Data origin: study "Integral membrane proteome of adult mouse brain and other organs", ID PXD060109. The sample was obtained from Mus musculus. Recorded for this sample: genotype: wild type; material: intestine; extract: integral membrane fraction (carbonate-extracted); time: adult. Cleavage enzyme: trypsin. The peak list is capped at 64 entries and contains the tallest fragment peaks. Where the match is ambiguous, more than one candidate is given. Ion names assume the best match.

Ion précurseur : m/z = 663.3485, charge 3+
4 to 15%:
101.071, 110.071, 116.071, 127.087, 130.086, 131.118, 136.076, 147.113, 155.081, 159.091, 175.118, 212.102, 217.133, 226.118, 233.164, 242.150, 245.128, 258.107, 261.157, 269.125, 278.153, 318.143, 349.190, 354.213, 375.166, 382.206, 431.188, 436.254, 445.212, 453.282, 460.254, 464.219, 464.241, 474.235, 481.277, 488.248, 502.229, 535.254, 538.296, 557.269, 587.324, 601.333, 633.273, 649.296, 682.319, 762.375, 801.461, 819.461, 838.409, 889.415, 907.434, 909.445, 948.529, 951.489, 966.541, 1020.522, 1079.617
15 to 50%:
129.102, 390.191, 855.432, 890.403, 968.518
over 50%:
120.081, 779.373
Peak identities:
m/z 147.113: y_1
m/z 278.153: y_2
m/z 349.190: y_3
m/z 464.219: y_4
m/z 535.254: y_5
m/z 682.319: y_6
m/z 779.373: y_7
m/z 390.191: y_7 2+
m/z 907.434: y_8
m/z 1020.522: y_9
m/z 155.081: b_2
m/z 269.125: b_3
m/z 382.206: b_4
m/z 481.277: b_5
m/z 538.296: b_6
m/z 855.432: b_9
m/z 968.518: b_10
m/z 129.102: y_1-H2O
m/z 130.086: y_1-NH3
m/z 889.415: y_8-H2O
m/z 890.403: y_8-NH3
m/z 445.212: y_8-H2O 2+
m/z 838.409: b_9-NH3
m/z 951.489: b_10-NH3
m/z 127.087: a_2
m/z 354.213: a_4
m/z 453.282: a_5
m/z 212.102: int PN
m/z 217.133: int PF-CO
m/z 226.118: int QP
m/z 242.150: int LQ
m/z 245.128: int PF
m/z 258.107: int ADA
m/z 318.143: int GPY
m/z 375.166: int GPYG
m/z 502.229: int PFADA
m/z 633.273: int PFADAM
m/z 101.071: Imm-Q
m/z 120.081: Imm-F
m/z 136.076: Imm-Y
Best candidate: GPNIVGPYGILQPFADAMK, almost certain, 99%
Modified residues: none; Monoisotopic mass: 1987.0237 Da; Matched intensity: 71%; Backbone bonds with an ion: 15 of 18; Order not fixed by the main ion series: G1-P2, P7-G9